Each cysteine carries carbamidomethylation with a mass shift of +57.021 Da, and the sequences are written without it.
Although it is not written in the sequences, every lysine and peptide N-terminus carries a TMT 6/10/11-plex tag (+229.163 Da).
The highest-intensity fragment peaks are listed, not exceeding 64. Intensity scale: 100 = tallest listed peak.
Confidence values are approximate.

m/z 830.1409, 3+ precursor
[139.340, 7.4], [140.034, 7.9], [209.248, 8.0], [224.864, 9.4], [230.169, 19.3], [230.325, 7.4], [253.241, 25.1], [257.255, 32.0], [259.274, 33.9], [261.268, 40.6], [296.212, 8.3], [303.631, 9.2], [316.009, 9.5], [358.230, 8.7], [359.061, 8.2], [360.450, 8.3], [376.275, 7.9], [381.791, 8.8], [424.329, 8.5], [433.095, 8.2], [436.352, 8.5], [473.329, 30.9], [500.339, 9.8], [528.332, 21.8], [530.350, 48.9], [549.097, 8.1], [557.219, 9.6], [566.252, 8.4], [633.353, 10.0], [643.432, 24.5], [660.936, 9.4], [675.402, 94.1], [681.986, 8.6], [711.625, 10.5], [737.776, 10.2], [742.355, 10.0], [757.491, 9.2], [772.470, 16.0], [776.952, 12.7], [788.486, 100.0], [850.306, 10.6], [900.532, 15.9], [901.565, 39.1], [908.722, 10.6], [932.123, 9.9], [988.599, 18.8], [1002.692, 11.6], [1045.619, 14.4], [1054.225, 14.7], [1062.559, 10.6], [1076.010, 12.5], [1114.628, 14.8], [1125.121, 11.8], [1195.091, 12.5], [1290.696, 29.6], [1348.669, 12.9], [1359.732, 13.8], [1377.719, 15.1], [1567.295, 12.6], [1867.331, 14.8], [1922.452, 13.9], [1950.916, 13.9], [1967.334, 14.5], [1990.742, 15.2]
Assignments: b6 = 788.486 | b5 = 675.402 | y3 = 530.350 | b7 = 901.565 | y2 = 473.329 | y4 = 643.432 | b4 = 528.332 | intact tag = 230.169 | b8 = 988.599 | y5 = 772.470 | y6 = 900.532 | b9 = 1045.619 | a4 = 500.339 | b2 = 358.230 | y1 = 376.275
Suggested sequence: GAGLFLLSGEDSVIQELGPK (confidence 0.99)
Modified residues: only the fixed ones
Elemental formula: C107[13C]8H188N24[15N]2O34
Precursor error: +0.7 ppm
Cleavages seen: 13 of 19
Source protein: Misacylated tRNA(Ala) deacylase (MGAL_10B069851, A0A8B6EAX8)
Location: 357-376
Precursor neutral mass: 2487.401 Da
Order taken from the database: G1-A2, G3-L4, E10-I14

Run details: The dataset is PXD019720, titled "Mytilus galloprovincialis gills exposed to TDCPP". Sample origin: Mytilus galloprovincialis. Sample details: run type: fraction series; material: gills; mixed conditions: control, solvent control (acetone) and TDCPP 10 µg/L at 7 and 28 days; extract: high pH reversed-phase peptide fraction; fraction: fraction 5. Cleavage enzyme: trypsin. The mass spectrometer used for acquisition was LTQ Orbitrap Elite.